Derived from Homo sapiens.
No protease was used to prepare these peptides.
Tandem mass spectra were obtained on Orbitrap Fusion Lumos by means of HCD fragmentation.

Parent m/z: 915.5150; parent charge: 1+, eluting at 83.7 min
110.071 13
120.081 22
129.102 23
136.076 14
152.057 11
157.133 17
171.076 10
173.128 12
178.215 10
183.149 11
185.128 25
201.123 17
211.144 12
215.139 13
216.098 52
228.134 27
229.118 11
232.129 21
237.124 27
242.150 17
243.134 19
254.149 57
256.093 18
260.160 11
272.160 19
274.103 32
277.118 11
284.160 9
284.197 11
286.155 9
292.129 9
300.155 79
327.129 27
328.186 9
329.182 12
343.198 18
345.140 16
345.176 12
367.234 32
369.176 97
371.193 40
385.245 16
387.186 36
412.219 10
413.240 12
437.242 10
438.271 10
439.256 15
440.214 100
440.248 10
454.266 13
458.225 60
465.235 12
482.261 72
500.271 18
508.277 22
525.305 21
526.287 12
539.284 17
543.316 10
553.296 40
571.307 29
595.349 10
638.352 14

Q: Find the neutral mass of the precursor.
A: Neutral mass = 1 × (m/z − 1.00728) = 914.508 Da.

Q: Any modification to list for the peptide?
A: None to report.

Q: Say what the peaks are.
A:
  232.129 y2 +NV
  185.128 b2 +AL
  300.155 b3 +D
  371.193 b4 +A
  458.225 b5 +S
  571.307 b6 +I
  440.214 b5-H2O
  553.296 b6-H2O
  157.133 a2
  272.160 a3
  343.198 a4
  543.316 a6
  256.093 int DAS-H2O
  274.103 int DAS
  385.245 int ASIL
  387.186 int LDAS

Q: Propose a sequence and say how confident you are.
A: ALDASILNV - firm

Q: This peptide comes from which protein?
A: Regulator of G-protein signaling 12 (RGS12, O14924), residues 220 to 228.

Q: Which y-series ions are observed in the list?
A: y2.